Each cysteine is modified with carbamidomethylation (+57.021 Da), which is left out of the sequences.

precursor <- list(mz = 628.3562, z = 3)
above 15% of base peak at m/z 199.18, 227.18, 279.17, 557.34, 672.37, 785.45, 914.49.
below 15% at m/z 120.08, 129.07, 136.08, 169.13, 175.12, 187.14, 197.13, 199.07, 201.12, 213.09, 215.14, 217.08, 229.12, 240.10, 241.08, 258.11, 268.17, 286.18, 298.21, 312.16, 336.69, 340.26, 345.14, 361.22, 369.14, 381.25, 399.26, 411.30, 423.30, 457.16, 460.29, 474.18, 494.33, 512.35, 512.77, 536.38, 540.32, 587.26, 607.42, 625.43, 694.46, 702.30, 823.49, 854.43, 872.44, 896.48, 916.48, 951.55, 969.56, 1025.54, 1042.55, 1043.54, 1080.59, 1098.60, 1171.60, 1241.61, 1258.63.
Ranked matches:
* LLLATISEQELDPVSVR - 99%
Modified residues: none
Chemical formula: C83H143N21O28
Calculated monoisotopic mass: 1882.0411 Da
Precursor error: +3.0 ppm
Explained intensity: 92%
Bond coverage: 14 of 16
From protein: Integrin alpha-7 (Itga7, Q61738)
Protein positions: 826-842
Species: Mus musculus
Observed mass: 1882.047 Da
Order not shown by the fragments: S15-V16
Interpreted peaks: y1 (175.12), y3 (361.22), y4 (460.29), y5 (557.34), y5(2+) (279.17), y6 (672.37), y6(2+) (336.69), y7 (785.45), y8 (914.49), y9 (1042.55), y10 (1171.60), y11 (1258.63), b2 (227.18), b3 (340.26), b4 (411.30), b5 (512.35), b6 (625.43), b9 (969.56), b10 (1098.60), y5-NH3 (540.32), y8-H2O (896.48), y9-NH3 (1025.54), y9-H2O(2+) (512.77), y11-NH3 (1241.61), b5-H2O (494.33), b6-H2O (607.42), b7-H2O (694.46), b8-H2O (823.49), b9-H2O (951.55), b10-H2O (1080.59), a2 (199.18), internal-PV-CO (169.13), internal-TI-CO (187.14), internal-PV (197.13), internal-SE-H2O (199.07), internal-IS (201.12), internal-DP (213.09), internal-TI (215.14), internal-SE (217.08), internal-LD (229.12), internal-EQ-H2O (240.10), internal-EQ (258.11), internal-LAT-H2O (268.17), internal-LAT (286.18), internal-LLA (298.21), internal-DPV (312.16), internal-SEQ (345.14), internal-LLAT (399.26), internal-SEQE (474.18)

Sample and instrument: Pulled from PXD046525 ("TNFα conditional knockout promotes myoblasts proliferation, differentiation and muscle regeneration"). This one is from Mus musculus. Sample details: material: primary myoblasts; genotype: floxed control (Tnf flox); time: 2 days differentiation; extract: cytoplasmic protein fraction. Protein digestion was performed with trypsin. Instrument: Orbitrap Exploris 480; fragmentation: HCD.